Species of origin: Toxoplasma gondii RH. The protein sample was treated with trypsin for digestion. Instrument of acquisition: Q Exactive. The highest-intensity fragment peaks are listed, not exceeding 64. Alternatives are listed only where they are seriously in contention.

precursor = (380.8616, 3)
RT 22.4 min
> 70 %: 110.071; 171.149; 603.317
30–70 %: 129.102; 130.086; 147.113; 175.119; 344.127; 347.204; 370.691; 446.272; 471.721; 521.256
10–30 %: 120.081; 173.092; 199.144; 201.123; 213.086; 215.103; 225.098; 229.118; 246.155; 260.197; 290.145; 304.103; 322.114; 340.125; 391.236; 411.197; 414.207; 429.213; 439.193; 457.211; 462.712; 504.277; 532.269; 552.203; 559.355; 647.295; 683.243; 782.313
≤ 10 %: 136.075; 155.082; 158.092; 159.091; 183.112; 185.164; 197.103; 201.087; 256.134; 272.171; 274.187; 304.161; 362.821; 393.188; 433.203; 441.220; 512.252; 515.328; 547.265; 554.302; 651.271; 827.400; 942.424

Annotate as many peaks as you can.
{"y1": 147.113, "y2": 260.197, "y3": 391.236, "y5": 603.317, "y6 2+": 370.691, "y7": 827.400, "y7 2+": 414.207, "y8 2+": 471.721, "y9 2+": 521.256, "b2": 199.144, "y1-H2O": 129.102, "y1-NH3": 130.086, "y8-H2O 2+": 462.712, "y9-H2O 2+": 512.252, "a2": 171.149, "internal SH-CO": 197.103, "internal PD": 213.086, "internal VD": 215.103, "internal SH": 225.098, "internal DSH-H2O": 322.114, "internal DSH": 340.125, "internal PDM": 344.127, "internal VDSH": 439.193, "internal PDMI": 457.211, "imm(H)": 110.071}

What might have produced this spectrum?
VVDSHPDMIK - 0.99

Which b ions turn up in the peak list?
b2.

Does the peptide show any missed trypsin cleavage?
No.

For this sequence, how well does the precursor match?
A theoretical m/z of 380.8621 puts the error at -1.3 ppm.

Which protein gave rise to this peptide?
Glutamate/leucine/phenylalanine/valine dehydrogenase family protein (TGVEG_249390, A0A125YQU5), residues 567 to 576; number of other genes with the same peptide: 1.